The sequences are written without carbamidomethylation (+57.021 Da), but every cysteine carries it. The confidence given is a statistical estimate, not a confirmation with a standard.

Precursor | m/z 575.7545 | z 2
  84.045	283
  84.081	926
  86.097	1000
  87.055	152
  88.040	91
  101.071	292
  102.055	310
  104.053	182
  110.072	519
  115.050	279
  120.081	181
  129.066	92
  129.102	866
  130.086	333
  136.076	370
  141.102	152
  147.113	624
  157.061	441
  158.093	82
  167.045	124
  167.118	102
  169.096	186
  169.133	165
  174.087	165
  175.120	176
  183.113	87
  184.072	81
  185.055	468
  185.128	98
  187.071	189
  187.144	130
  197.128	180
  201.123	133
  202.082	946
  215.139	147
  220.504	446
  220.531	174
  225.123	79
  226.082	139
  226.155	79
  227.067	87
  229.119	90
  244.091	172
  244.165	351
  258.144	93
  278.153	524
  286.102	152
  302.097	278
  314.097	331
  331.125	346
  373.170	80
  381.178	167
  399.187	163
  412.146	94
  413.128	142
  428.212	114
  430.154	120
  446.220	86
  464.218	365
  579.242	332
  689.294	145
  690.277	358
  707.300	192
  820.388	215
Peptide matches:
- SNELQDGEMK	very strong
Elemental formula: C45H75N13O20S; Share of listed intensity explained: 63%; Backbone bonds with an ion: 7 of 9; Measured neutral mass: 1149.494 Da
Fragment ions:
  84.045	283 = imm(E-18)
  84.081	926 = imm(K-17)
  86.097	1000 = imm(L/I)
  87.055	152 = imm(N)
  88.040	91 = imm(D)
  101.071	292 = imm(Q)
  102.055	310 = imm(E)
  104.053	182 = imm(M)
  110.072	519 = ?
  115.050	279 = ?
  120.081	181 = ?
  129.066	92 = ?
  129.102	866 = y1-18
  130.086	333 = y1-17
  136.076	370 = ?
  141.102	152 = ?
  147.113	624 = y1
  157.061	441 = ?
  158.093	82 = ?
  167.045	124 = ?
  167.118	102 = ?
  169.096	186 = ?
  169.133	165 = ?
  174.087	165 = a2
  175.120	176 = ?
  183.113	87 = ?
  184.072	81 = b2-18
  185.055	468 = b2-17
  185.128	98 = ?
  187.071	189 = int(GE)
  187.144	130 = ?
  197.128	180 = ?
  201.123	133 = ?
  202.082	946 = b2
  215.139	147 = ?
  220.504	446 = ?
  220.531	174 = ?
  225.123	79 = ?
  226.082	139 = int(NE-18)
  226.155	79 = ?
  227.067	87 = ?
  229.119	90 = ?
  244.091	172 = int(NE)
  244.165	351 = ?
  258.144	93 = ?
  278.153	524 = y2
  286.102	152 = ?
  302.097	278 = int(DGE)
  314.097	331 = b3-17
  331.125	346 = b3
  373.170	80 = ?
  381.178	167 = ?
  399.187	163 = ?
  412.146	94 = ?
  413.128	142 = ?
  428.212	114 = ?
  430.154	120 = int(QDGE)
  446.220	86 = ?
  464.218	365 = y4
  579.242	332 = y5
  689.294	145 = y6-18
  690.277	358 = y6-17
  707.300	192 = y6
  820.388	215 = y7

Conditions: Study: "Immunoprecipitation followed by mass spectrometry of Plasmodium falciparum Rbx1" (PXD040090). The sample was prepared from Plasmodium falciparum 3D7. Experimental condition: genotype: episomal PfRbx1-myc expression; treatment: Myc-Trap immunoprecipitation; extract: anti-Myc immunoprecipitate eluate. Digestion protease: trypsin. Peptides were fragmented with HCD and the spectra were recorded on Q Exactive HF.